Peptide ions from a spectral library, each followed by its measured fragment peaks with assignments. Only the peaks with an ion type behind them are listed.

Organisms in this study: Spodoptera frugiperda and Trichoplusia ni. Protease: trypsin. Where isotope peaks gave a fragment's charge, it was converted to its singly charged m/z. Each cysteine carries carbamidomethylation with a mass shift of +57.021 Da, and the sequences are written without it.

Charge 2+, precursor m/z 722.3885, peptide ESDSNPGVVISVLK
129.102[100] y1-H2O
130.086[29] y1-NH3
147.113[58] y1
189.087[14] a2
199.072[52] b2-H2O
217.082[11] b2
260.197[49] y2
314.099[43] b3-H2O
359.265[10] y3
401.129[24] b4-H2O
446.297[53] y4
559.382[37] y5
658.452[17] y6
814.540[9] y8
911.594[30] y9
How sure: 99%

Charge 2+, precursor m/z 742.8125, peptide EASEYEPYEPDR
136.076[20] Y immonium
141.066[1] int AS-H2O
158.092[1] y1-NH3
159.077[2] int AS
173.092[13] a2
175.119[28] y1
183.077[9] b2-H2O
189.087[4] int SE-CO
199.071[16] int SE-H2O
201.087[9] b2
213.087[3] int PD
217.082[21] int SE
233.128[3] int PY-CO
261.124[4] int PY
265.118[7] int EY-CO
270.109[13] b3-H2O
275.103[3] int EY-H2O
288.119[5] b3
293.113[16] int EY
362.134[3] int SEY-H2O
370.173[8] y3-NH3
380.145[6] int SEY
387.199[34] y3
390.166[6] int YEP
399.151[11] b4-H2O
417.162[3] b4
422.157[2] int EYE
509.187[2] int SEYE
516.245[5] y4
562.215[2] b5-H2O
679.304[4] y5
759.333[3] y6-NH3
776.357[100] y6
887.388[8] y7-H2O
905.401[19] y7
1068.464[22] y8
1179.493[1] y9-H2O
1197.507[5] y9
1284.539[9] y10
How sure: 99%

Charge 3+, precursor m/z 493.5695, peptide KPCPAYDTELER
112.087[2] R-NH3 immonium
133.043[3] C(cam) immonium
136.076[100] Y immonium
141.102[4] int PA-CO
158.092[5] y1-NH3
169.097[6] int PA
175.119[45] y1
189.087[5] int DT-CO
199.071[5] int DT-H2O
203.103[6] int TE-CO
209.127[4] y3^2
213.087[3] int TE-H2O
215.139[6] int EL-CO
217.082[4] int DT
225.123[3] int EL-H2O
226.155[11] b2
230.096[6] int PC-CO
231.097[8] int TE
242.123[4] b4^2
243.134[8] int EL
258.090[22] int PC
269.125[6] b5-NH3^2
279.097[8] int YD
287.134[6] y2-NH3
304.161[20] y2
329.127[10] int CPA
332.161[4] int PAY
368.174[5] b3-H2O
369.162[3] b3-NH3
386.185[27] b3
400.219[4] y3-NH3
417.245[52] y3
426.180[7] int PCPA
447.188[8] int PAYD
483.236[2] b4
526.281[4] a5
528.276[10] y4-H2O
546.288[30] y4
554.275[42] b5
629.322[3] y5-H2O
647.335[32] y5
717.337[12] b6
744.351[16] y6-H2O
762.362[21] y6
832.364[12] b7
907.415[6] y7-H2O
915.402[3] b8-H2O
925.422[3] y7
1075.505[5] y9-H2O
How sure: 99%